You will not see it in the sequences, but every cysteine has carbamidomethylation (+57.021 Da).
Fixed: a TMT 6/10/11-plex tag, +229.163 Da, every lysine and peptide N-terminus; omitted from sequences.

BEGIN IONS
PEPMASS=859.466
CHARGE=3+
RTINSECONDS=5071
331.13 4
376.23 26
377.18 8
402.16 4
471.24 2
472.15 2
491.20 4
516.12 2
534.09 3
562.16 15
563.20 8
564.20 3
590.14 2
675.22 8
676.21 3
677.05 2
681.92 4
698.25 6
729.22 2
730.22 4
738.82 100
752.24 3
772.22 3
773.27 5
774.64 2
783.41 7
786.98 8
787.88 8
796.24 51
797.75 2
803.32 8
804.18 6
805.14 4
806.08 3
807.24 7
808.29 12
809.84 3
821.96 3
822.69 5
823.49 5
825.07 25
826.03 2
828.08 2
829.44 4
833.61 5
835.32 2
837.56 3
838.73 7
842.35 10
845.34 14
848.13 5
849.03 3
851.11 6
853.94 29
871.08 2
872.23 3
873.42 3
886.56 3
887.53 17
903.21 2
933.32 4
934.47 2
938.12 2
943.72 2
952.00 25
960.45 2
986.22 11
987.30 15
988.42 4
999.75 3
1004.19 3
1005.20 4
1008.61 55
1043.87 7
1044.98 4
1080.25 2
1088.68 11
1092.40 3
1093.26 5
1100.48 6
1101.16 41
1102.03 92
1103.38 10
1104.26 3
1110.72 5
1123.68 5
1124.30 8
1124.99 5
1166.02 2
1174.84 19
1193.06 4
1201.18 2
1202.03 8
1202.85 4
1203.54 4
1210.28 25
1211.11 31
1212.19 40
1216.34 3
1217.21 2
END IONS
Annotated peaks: y1 +K = 376.23 | y2 +D = 491.20 | y4 +IA = 675.22 | y6 +EE = 933.32 | y9^2 +NKA = 738.82 | y10^2 +D = 796.24 | b1 +T = 331.13 | b2 +A = 402.16 | b5 +CPL = 772.22 | b16^2 = 1101.16 | y7-17 = 987.30 | y3 or b3 = 562.16 | b10^2 or y10-18^2 = 786.98 | b7 or y7-18 = 986.22 | y1+i = 377.18 | y4+i = 676.21 | y6+i = 934.47 | y7-17+i = 988.42
Peptide: TACPLVDDNKAEEIADK
Certainty: very strong
Backbone bonds with an ion: 9 of 16 | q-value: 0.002 | Observed mass: 2575.376 Da | Order not fixed by the main ion series: C3-L5, V6-D7, N9-A11, I14-A15

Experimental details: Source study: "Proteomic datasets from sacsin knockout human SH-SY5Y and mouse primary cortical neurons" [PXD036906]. The analysed material came from Mus musculus. Cleaved with trypsin. These are CID spectra. Expect fragment mass errors of up to 0.5 m/z.